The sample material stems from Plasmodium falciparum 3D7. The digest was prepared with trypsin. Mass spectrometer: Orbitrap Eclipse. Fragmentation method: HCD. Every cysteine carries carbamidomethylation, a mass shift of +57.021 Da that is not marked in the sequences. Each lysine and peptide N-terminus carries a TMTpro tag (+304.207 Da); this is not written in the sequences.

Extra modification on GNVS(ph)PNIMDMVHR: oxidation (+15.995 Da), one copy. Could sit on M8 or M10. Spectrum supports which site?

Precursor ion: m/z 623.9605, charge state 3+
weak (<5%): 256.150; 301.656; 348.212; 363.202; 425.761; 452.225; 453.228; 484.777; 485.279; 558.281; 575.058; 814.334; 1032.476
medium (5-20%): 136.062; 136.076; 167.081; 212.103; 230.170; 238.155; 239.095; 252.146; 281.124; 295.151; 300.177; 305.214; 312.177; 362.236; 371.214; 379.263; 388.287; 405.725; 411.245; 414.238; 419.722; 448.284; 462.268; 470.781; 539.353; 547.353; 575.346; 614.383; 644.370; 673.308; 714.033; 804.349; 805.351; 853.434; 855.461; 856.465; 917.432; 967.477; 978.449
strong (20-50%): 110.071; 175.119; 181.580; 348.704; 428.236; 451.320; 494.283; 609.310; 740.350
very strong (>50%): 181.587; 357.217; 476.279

The modification is assigned to M10: GNVS(ph)PNIMDM(ox)VHR. Localization to M10 is in line with y4 at 558.281 and y5 at 673.308; localization to M8 is not.

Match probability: 99%
Fragment ions: immonium H = 110.071; y1 = 175.119; y2-NH3 = 295.151; intact tag = 305.214; y2 = 312.177; b1 = 362.236; y3 = 411.245; a2 = 448.284; b2 = 476.279; y4-CH4SO = 494.283; a3 = 547.353; y4 = 558.281; b3 = 575.346; y5-CH4SO = 609.310; b4-H3PO4 = 644.370; y5 = 673.308; y6-CH4SO = 740.350; y6 = 804.349; y7-CH4SO = 853.434; b6-H3PO4 = 855.461; b6-H3PO4 isotope = 856.465; y7 = 917.432; y8-CH4SO = 967.477